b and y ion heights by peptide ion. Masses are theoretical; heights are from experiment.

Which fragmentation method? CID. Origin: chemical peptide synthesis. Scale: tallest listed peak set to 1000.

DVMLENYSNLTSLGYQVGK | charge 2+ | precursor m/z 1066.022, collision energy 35
	m/z=651.346, I=1000 y6
	m/z=851.462, I=720 y8
	m/z=952.408, I=641 b8
	m/z=952.510, I=641 y9
	m/z=1179.535, I=598 b10
	m/z=1179.637, I=598 y11
	m/z=1266.669, I=501 y12
	m/z=1480.699, I=309 b13
	m/z=764.430, I=305 y7
	m/z=1280.583, I=279 b11
	m/z=865.376, I=256 b7
	m/z=1543.775, I=194 y14
	m/z=1927.911, I=167 b17
	m/z=431.261, I=145 y4
	m/z=1429.732, I=142 y13
	m/z=594.325, I=132 y5
	m/z=1700.784, I=110 b15
	m/z=958.975, I=94 y17 2+
	m/z=893.455, I=93 y16 2+
	m/z=1367.615, I=87 b12
	m/z=1828.842, I=86 b16
	m/z=1672.818, I=80 y15
	m/z=588.270, I=78 b5
	m/z=1537.720, I=70 b14
	m/z=459.227, I=55 b4
	m/z=1008.509, I=49 y18 2+
	m/z=836.912, I=41 y15 2+
	m/z=772.391, I=32 y14 2+
	m/z=702.313, I=32 b6
	m/z=346.143, I=27 b3
	m/z=303.203, I=23 y3
	m/z=590.322, I=18 y11 2+
	m/z=1984.932, I=17 b18
	m/z=1785.902, I=14 y16
	m/z=533.301, I=9 y10 2+
	m/z=715.370, I=8 y13 2+
	m/z=1066.451, I=4 b9

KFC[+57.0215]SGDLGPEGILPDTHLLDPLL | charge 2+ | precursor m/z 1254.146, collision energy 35
	m/z=1083.530, I=1000 b20 2+
	m/z=1374.672, I=298 b13
	m/z=1133.620, I=166 y10
	m/z=1188.599, I=133 b22 2+
	m/z=1586.752, I=120 b15
	m/z=1026.017, I=106 b19 2+
	m/z=695.282, I=88 b6
	m/z=969.475, I=73 b18 2+
	m/z=921.540, I=68 y8
	m/z=1091.483, I=64 b10
	m/z=1261.588, I=64 b12
	m/z=1813.011, I=63 y17
	m/z=1471.725, I=54 b14
	m/z=580.255, I=45 b5
	m/z=1699.927, I=45 y16
	m/z=808.366, I=42 b7
	m/z=1416.810, I=41 y13
	m/z=912.933, I=38 b17 2+
	m/z=793.880, I=33 b15 2+
	m/z=1642.905, I=31 y15
	m/z=865.387, I=29 b8
	m/z=1359.788, I=20 y12
	m/z=1687.800, I=19 b16
	m/z=1132.057, I=17 b21 2+
	m/z=1824.859, I=15 b17
	m/z=1148.504, I=15 b11
	m/z=1116.564, I=13 y21 2+
	m/z=820.493, I=13 y7
	m/z=1937.943, I=12 b18
	m/z=1036.549, I=9 y20 2+
	m/z=1036.567, I=9 y9
	m/z=680.398, I=8 y12 2+
	m/z=683.434, I=6 y6
	m/z=962.440, I=5 b9
	m/z=1985.059, I=5 y19
	m/z=457.266, I=5 y4
	m/z=436.201, I=5 b3
	m/z=523.233, I=4 b4
	m/z=1928.037, I=3 y18
	m/z=1545.852, I=3 y14
	m/z=570.350, I=3 y5
	m/z=773.430, I=2 y14 2+
	m/z=631.298, I=2 b12 2+
	m/z=844.403, I=2 b16 2+
	m/z=850.467, I=2 y16 2+
	m/z=964.522, I=2 y18 2+
	m/z=736.366, I=1 b14 2+
	m/z=1246.704, I=1 y11

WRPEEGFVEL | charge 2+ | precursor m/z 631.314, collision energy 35
	m/z=565.767, I=1000 b9 2+
	m/z=1001.484, I=400 b8
	m/z=501.246, I=233 b8 2+
	m/z=902.416, I=168 b7
	m/z=919.441, I=152 y8
	m/z=343.188, I=120 b2
	m/z=698.326, I=56 b5
	m/z=261.145, I=56 y2
	m/z=1130.526, I=51 b9
	m/z=451.711, I=43 b7 2+
	m/z=569.283, I=37 b4
	m/z=360.213, I=29 y3
	m/z=755.347, I=29 b6
	m/z=564.303, I=15 y5
	m/z=693.345, I=11 y6
	m/z=507.281, I=11 y4
	m/z=538.275, I=5 y9 2+
	m/z=1075.542, I=3 y9
	m/z=822.388, I=2 y7
	m/z=440.240, I=2 b3
	m/z=378.177, I=1 b6 2+

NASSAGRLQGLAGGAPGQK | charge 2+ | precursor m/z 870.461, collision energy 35
	m/z=1311.676, I=1000 b15
	m/z=429.246, I=541 y4
	m/z=1126.596, I=242 b12
	m/z=1055.559, I=195 b11
	m/z=855.468, I=165 y10
	m/z=685.363, I=153 y8
	m/z=614.326, I=141 y7
	m/z=885.454, I=141 b9
	m/z=777.921, I=125 y17 2+
	m/z=1183.618, I=92 b13
	m/z=1240.639, I=91 b14
	m/z=644.311, I=70 b7
	m/z=757.395, I=61 b8
	m/z=557.304, I=59 y6
	m/z=734.405, I=57 y16 2+
	m/z=813.440, I=51 y18 2+
	m/z=1096.611, I=48 y12
	m/z=942.475, I=48 b10
	m/z=798.447, I=42 y9
	m/z=500.283, I=41 y5
	m/z=1309.734, I=39 y14
	m/z=1465.751, I=37 b17
	m/z=1593.809, I=35 b18
	m/z=797.408, I=34 b18 2+
	m/z=332.193, I=28 y3
	m/z=655.370, I=28 y14 2+
	m/z=983.527, I=26 y11
	m/z=690.889, I=24 y15 2+
	m/z=620.823, I=18 b14 2+
	m/z=1467.803, I=17 y16
	m/z=1380.771, I=17 y15
	m/z=704.868, I=16 b16 2+
	m/z=431.188, I=13 b5
	m/z=656.342, I=10 b15 2+
	m/z=592.313, I=9 b13 2+
	m/z=488.210, I=9 b6
	m/z=1252.712, I=9 y13
	m/z=528.283, I=8 b11 2+
	m/z=563.802, I=7 b12 2+
	m/z=275.171, I=7 y2
	m/z=1554.835, I=7 y17
	m/z=443.230, I=7 b9 2+
	m/z=1408.729, I=7 b16
	m/z=492.267, I=5 y11 2+
	m/z=428.238, I=5 y10 2+
	m/z=360.151, I=2 b4
	m/z=273.119, I=2 b3
	m/z=1625.872, I=1 y18

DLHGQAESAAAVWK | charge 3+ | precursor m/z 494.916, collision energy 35
	m/z=574.335, I=1000 y5
	m/z=732.404, I=762 y7
	m/z=455.207, I=706 b9 2+
	m/z=366.706, I=559 y7 2+
	m/z=376.172, I=542 b7 2+
	m/z=503.298, I=521 y4
	m/z=432.261, I=477 y3
	m/z=575.778, I=394 b12 2+
	m/z=526.244, I=334 b11 2+
	m/z=419.688, I=317 b8 2+
	m/z=645.372, I=295 y6
	m/z=751.337, I=293 b7
	m/z=333.192, I=223 y2
	m/z=622.294, I=159 b6
	m/z=551.257, I=105 b5
	m/z=668.818, I=101 b13 2+
	m/z=323.190, I=86 y6 2+
	m/z=311.651, I=84 b6 2+
	m/z=287.671, I=75 y5 2+
	m/z=838.369, I=66 b8
	m/z=909.406, I=55 b9
	m/z=431.227, I=52 y8 2+
	m/z=423.199, I=34 b4
	m/z=861.446, I=34 y8
	m/z=1051.480, I=20 b11
	m/z=147.113, I=12 y1
	m/z=627.815, I=12 y12 2+
	m/z=490.725, I=11 b10 2+
	m/z=1150.549, I=9 b12
	m/z=276.132, I=9 b5 2+
	m/z=229.118, I=9 b2
	m/z=980.443, I=8 b10
	m/z=559.285, I=8 y11 2+
	m/z=252.152, I=4 y4 2+
	m/z=212.103, I=4 b4 2+
	m/z=932.484, I=1 y9
	m/z=684.357, I=1 y13 2+
	m/z=167.100, I=1 y2 2+

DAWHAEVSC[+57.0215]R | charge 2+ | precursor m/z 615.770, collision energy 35
	m/z=721.330, I=1000 y6
	m/z=429.698, I=760 y7 2+
	m/z=650.293, I=471 y5
	m/z=858.389, I=434 y7
	m/z=522.738, I=381 y8 2+
	m/z=510.210, I=253 b4
	m/z=521.250, I=221 y4
	m/z=558.256, I=219 y9 2+
	m/z=581.247, I=211 b5
	m/z=422.182, I=178 y3
	m/z=710.289, I=146 b6
	m/z=809.358, I=128 b7
	m/z=335.150, I=29 y2
	m/z=373.151, I=20 b3
	m/z=1044.468, I=18 y8
	m/z=896.390, I=17 b8
	m/z=405.182, I=10 b7 2+
	m/z=1056.420, I=10 b9
	m/z=187.071, I=8 b2
	m/z=325.650, I=5 y5 2+
	m/z=448.698, I=5 b8 2+
	m/z=175.119, I=3 y1
	m/z=528.714, I=3 b9 2+
	m/z=355.648, I=2 b6 2+

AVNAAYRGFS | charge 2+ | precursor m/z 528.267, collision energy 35
	m/z=700.341, I=1000 y6
	m/z=629.304, I=939 y5
	m/z=443.214, I=788 y8 2+
	m/z=885.421, I=649 y8
	m/z=475.746, I=628 b9 2+
	m/z=427.230, I=391 b5
	m/z=771.378, I=333 y7
	m/z=356.193, I=279 b4
	m/z=466.241, I=266 y4
	m/z=746.394, I=253 b7
	m/z=285.156, I=228 b3
	m/z=950.484, I=148 b9
	m/z=171.113, I=117 b2
	m/z=803.416, I=104 b8
	m/z=590.293, I=101 b6
	m/z=310.140, I=57 y3
	m/z=492.749, I=44 y9 2+
	m/z=253.118, I=32 y2
	m/z=386.193, I=15 y7 2+
	m/z=402.212, I=9 b8 2+
	m/z=350.674, I=6 y6 2+
	m/z=373.701, I=5 b7 2+
	m/z=315.156, I=3 y5 2+
	m/z=984.490, I=1 y9

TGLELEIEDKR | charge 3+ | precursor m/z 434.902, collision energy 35
	m/z=572.814, I=1000 y9 2+
	m/z=516.272, I=759 y8 2+
	m/z=601.325, I=671 y10 2+
	m/z=451.751, I=419 y7 2+
	m/z=303.214, I=244 y2
	m/z=330.687, I=195 y5 2+
	m/z=159.076, I=140 b2
	m/z=272.160, I=77 b3
	m/z=401.203, I=77 b4
	m/z=395.209, I=68 y6 2+
	m/z=643.330, I=49 b6
	m/z=547.283, I=44 y4
	m/z=660.367, I=39 y5
	m/z=418.241, I=38 y3
	m/z=175.119, I=32 y1
	m/z=152.111, I=31 y2 2+
	m/z=209.624, I=28 y3 2+
	m/z=1000.483, I=23 b9
	m/z=789.410, I=17 y6
	m/z=902.494, I=12 y7
	m/z=564.793, I=11 b10 2+
	m/z=274.145, I=9 y4 2+
	m/z=756.414, I=7 b7
	m/z=885.456, I=3 b8
	m/z=1031.537, I=1 y8
	m/z=1128.578, I=1 b10

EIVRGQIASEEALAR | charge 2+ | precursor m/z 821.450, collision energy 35
	m/z=756.928, I=1000 y14 2+
	m/z=1144.596, I=818 y11
	m/z=846.432, I=483 y8
	m/z=1212.622, I=466 b11
	m/z=430.277, I=417 y4
	m/z=1083.579, I=384 b10
	m/z=559.320, I=343 y5
	m/z=1283.659, I=342 b12
	m/z=959.516, I=305 y9
	m/z=1467.780, I=268 b14
	m/z=775.394, I=264 y7
	m/z=867.505, I=197 b8
	m/z=498.303, I=154 b4
	m/z=796.468, I=128 b7
	m/z=1396.743, I=123 b13
	m/z=1087.574, I=118 y10
	m/z=642.333, I=99 b12 2+
	m/z=954.537, I=93 b9
	m/z=683.383, I=86 b6
	m/z=700.386, I=82 y13 2+
	m/z=688.362, I=77 y6
	m/z=650.852, I=56 y12 2+
	m/z=606.815, I=54 b11 2+
	m/z=555.325, I=46 b5
	m/z=342.202, I=44 b3
	m/z=542.293, I=32 b10 2+
	m/z=480.261, I=31 y9 2+
	m/z=359.240, I=26 y3
	m/z=734.394, I=19 b14 2+
	m/z=246.156, I=16 y2
	m/z=477.772, I=14 b9 2+
	m/z=698.875, I=13 b13 2+
	m/z=243.134, I=11 b2
	m/z=434.256, I=8 b8 2+
	m/z=1300.697, I=8 y12
	m/z=423.719, I=2 y8 2+
	m/z=388.201, I=2 y7 2+
	m/z=544.291, I=2 y10 2+
	m/z=1399.765, I=1 y13